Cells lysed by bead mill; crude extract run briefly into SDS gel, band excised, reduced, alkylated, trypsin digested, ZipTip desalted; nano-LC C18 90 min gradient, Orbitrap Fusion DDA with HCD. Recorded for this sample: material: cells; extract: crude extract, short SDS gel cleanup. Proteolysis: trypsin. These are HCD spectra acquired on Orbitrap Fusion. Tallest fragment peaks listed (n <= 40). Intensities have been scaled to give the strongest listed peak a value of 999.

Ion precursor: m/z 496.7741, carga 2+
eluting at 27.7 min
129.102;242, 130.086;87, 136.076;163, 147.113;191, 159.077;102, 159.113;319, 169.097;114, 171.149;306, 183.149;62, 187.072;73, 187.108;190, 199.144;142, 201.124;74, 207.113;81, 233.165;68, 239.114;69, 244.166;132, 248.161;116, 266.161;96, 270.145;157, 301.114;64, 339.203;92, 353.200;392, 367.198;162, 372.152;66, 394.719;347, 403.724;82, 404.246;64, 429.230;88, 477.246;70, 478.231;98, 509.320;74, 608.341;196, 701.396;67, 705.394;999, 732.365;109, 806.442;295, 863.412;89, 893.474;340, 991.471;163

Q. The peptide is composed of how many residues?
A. Its length is 9 residues.

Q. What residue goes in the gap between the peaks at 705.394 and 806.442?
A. The gap comes to 101.048. The residue that fits is threonine (T), residue mass 101.048.

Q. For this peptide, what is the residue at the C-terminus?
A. It is lysine (K).

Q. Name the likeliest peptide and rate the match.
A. VSTPIQGYK - 0.99

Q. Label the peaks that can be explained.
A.
| m/z | ion |
|---|---|
| 129.102 | y1-H2O |
| 130.086 | y1-NH3 |
| 136.076 | immonium Y |
| 147.113 | y1 |
| 159.113 | a2 |
| 169.097 | b2-H2O |
| 187.108 | b2 |
| 270.145 | b3-H2O |
| 339.203 | PIQ internal |
| 353.200 | y6^2+ |
| 367.198 | y3 |
| 394.719 | y7-H2O^2+ |
| 403.724 | y7^2+ |
| 477.246 | y4-H2O |
| 478.231 | y4-NH3 |
| 608.341 | y5 |
| 705.394 | y6 |
| 806.442 | y7 |
| 893.474 | y8 |